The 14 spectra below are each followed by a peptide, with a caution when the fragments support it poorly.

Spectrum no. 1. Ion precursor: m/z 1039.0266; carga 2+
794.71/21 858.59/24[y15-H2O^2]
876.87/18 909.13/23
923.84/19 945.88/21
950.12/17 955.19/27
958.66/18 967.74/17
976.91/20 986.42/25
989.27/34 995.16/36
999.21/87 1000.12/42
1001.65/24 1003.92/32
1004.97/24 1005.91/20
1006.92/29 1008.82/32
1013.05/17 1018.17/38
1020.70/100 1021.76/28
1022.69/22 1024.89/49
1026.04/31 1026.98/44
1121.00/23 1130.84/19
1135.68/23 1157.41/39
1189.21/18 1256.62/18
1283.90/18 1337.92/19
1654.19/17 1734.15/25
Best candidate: IAASTGHASWVSSKM[Oxidation]SRQR picked at isotope +1 - less likely; else SHGAAAVAEYGAYVGTEVPVK picked at isotope +1 - less likely
The fragments do not clearly separate these candidates.

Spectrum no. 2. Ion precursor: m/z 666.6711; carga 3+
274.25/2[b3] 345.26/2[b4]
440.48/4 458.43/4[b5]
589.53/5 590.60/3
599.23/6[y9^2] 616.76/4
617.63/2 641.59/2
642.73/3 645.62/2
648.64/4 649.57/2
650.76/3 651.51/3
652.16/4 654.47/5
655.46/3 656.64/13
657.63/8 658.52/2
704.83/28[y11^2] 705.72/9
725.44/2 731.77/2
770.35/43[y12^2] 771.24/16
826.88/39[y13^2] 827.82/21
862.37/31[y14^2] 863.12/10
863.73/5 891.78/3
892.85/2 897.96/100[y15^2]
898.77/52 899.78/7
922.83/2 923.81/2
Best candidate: AMAALMPIFQFYGHDKR picked at isotope +2 - more likely than not; else AMAALMPIFQ[Deamidated]FYGHDKR picked at isotope +1 - less likely
A deamidated peptide is hard to tell from a heavier isotope of the unmodified one.

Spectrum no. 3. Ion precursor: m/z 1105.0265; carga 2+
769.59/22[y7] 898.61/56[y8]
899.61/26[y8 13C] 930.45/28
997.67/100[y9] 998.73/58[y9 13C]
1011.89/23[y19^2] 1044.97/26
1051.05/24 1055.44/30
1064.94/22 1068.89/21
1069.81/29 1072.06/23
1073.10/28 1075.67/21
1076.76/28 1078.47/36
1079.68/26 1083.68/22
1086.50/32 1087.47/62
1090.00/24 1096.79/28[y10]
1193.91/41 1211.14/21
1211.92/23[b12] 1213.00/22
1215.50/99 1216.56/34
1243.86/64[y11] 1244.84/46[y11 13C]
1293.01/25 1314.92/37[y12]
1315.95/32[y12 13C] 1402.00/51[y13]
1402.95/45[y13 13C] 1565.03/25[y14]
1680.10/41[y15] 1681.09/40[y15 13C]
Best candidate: SVAGTIDYSAFVVEDSYTGAR picked at isotope +1 - almost certain

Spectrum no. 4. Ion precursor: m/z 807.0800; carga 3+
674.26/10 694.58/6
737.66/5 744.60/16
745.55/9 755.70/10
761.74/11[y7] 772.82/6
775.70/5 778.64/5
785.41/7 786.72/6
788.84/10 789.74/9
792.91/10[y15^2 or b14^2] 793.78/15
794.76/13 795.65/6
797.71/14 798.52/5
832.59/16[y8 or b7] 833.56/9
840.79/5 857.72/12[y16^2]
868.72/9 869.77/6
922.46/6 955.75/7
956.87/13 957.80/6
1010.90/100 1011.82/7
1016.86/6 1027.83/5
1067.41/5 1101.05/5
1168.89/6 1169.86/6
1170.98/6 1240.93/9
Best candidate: VVYIVEEYFATGNVADAATDLR picked at isotope +3 - about even

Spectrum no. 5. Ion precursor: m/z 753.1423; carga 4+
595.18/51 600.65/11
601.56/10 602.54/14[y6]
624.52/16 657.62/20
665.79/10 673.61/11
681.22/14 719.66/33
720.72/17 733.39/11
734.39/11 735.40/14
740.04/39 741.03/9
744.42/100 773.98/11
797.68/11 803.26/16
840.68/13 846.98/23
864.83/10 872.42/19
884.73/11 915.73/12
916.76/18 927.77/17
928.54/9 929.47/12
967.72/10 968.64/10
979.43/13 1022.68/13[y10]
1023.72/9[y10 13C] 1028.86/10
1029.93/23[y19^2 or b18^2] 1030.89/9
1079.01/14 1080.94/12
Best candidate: QTELLQHTTTIYLHHAVADYAEALAAK picked at isotope +1 - more likely than not

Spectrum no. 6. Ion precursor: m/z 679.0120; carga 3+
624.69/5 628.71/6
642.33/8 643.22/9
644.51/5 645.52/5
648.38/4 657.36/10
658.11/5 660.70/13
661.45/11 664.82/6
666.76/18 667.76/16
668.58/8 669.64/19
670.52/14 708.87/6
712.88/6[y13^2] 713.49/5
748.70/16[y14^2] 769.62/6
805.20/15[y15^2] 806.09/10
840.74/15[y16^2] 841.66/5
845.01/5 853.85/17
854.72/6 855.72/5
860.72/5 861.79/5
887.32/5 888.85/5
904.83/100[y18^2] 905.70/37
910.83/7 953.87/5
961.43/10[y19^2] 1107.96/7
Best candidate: LLGAALAAAVDDPDQDVHDK picked at isotope +1 - more likely than not

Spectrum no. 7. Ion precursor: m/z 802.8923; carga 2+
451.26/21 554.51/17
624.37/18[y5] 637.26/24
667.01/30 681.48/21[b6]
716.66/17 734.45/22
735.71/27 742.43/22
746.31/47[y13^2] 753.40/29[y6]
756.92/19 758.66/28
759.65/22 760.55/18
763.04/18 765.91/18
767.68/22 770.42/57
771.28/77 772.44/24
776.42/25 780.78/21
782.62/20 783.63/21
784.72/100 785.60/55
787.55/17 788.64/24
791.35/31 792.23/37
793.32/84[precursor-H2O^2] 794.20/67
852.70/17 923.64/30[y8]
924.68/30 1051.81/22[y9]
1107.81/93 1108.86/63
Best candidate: LPNDLQGLESSM[Oxidation]QR picked at isotope +1 - about even

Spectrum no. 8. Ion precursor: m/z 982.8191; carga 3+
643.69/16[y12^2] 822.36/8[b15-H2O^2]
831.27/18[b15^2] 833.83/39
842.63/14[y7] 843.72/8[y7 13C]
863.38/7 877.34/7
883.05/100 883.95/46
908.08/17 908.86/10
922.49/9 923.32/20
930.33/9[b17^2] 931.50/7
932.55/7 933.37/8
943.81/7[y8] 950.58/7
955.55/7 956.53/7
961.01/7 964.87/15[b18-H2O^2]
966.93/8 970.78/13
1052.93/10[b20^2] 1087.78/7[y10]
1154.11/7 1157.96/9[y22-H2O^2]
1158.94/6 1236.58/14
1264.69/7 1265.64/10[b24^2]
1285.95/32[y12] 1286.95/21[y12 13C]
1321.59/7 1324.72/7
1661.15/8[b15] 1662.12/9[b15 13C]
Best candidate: SEIFHQEGFAVTAGWPTSGTPDLTLQR picked at isotope +1 - about even; else SEIFHQ[Deamidated]EGFAVTAGWPTSGTPDLTLQR - less likely
A deamidated peptide is hard to tell from a heavier isotope of the unmodified one.

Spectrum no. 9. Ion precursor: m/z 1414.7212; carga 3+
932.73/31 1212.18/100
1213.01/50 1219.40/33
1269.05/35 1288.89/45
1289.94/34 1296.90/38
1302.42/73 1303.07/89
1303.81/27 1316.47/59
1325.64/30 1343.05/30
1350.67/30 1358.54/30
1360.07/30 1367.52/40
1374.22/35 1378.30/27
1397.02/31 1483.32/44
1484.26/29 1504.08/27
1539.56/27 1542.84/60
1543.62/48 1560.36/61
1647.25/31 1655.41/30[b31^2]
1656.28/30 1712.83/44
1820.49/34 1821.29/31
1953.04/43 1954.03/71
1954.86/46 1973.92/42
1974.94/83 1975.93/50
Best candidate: AKETIVLSTGENVEPTEIEEAALQSSLIDQIMVVGQDQR picked at isotope +1 - less likely

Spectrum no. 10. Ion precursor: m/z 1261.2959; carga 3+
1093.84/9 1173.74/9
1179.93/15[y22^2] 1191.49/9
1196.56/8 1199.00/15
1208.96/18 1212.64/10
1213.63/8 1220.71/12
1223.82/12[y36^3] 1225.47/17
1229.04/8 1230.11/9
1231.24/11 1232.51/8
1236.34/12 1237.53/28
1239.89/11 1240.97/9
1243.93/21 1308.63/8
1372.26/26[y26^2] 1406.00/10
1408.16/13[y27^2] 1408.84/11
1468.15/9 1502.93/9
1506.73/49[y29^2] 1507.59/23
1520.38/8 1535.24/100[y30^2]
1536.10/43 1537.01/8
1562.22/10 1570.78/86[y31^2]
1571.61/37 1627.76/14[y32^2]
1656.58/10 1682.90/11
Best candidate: IASEQIAGPTATLGIYVDSGSIHEDASN[Deamidated]SGATHLLER - about even

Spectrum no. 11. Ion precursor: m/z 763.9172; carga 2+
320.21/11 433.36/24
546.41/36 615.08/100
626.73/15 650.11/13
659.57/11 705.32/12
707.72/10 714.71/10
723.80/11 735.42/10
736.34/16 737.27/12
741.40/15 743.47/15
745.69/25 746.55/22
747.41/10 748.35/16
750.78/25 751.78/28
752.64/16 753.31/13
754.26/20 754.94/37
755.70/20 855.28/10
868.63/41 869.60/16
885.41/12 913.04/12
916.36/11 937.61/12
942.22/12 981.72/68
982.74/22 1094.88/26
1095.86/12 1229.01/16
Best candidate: no peptide assigned

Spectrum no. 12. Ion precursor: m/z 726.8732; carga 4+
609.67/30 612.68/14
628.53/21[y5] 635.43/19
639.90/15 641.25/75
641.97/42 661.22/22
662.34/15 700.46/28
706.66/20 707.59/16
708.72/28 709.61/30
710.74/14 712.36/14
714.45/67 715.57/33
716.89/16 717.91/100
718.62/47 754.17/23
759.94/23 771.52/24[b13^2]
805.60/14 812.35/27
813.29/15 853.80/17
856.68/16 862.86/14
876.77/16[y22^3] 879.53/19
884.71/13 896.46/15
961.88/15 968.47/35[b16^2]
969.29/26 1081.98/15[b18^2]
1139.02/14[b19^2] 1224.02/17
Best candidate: FELFVNKHELVNAYTELNNPVEQR picked at isotope +1 - less likely; else FELFVN[Deamidated]KHELVNAYTELNNPVEQR - less likely; else FELFVNKHELVN[Deamidated]AYTELNNPVEQR - less likely
A deamidated peptide is hard to tell from a heavier isotope of the unmodified one.

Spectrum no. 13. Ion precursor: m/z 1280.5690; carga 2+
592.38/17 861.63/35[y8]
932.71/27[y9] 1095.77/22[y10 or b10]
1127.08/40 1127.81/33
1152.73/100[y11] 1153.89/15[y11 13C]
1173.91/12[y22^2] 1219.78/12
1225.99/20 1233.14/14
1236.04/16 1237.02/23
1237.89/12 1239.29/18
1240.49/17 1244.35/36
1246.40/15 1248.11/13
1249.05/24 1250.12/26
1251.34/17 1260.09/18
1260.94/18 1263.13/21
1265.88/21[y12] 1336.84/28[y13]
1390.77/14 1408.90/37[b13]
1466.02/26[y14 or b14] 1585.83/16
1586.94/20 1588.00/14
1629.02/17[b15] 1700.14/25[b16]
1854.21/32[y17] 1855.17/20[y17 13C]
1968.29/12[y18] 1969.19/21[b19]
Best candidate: VDASGYNPTW[Trp->Kynurenin]EAIGYAGPDPNSM[Oxidation]K - less likely

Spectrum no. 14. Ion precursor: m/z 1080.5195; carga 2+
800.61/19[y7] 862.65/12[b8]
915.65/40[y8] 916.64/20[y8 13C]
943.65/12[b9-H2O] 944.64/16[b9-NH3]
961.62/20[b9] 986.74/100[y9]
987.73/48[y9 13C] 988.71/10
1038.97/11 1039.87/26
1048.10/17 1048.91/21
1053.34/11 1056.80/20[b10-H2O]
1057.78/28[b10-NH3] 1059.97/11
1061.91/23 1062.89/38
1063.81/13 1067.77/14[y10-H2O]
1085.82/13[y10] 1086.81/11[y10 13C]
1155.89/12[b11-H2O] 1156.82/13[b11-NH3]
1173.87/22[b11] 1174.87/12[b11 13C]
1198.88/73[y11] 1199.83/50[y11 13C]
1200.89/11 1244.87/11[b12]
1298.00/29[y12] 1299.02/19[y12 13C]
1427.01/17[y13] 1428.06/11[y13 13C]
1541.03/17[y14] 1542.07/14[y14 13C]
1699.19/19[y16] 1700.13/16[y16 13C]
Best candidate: LM[Oxidation]EAGTNEVIVADNFFSGTK picked at isotope +1 - highly likely

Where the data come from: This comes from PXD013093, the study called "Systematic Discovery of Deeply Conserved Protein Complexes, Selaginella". Origin (species): Selaginella moellendorffii. Protein cleavage by trypsin. The experiment used Orbitrap Fusion Lumos as its mass spectrometer. Fragments were measured at unit resolution, so match them within 0.5 m/z.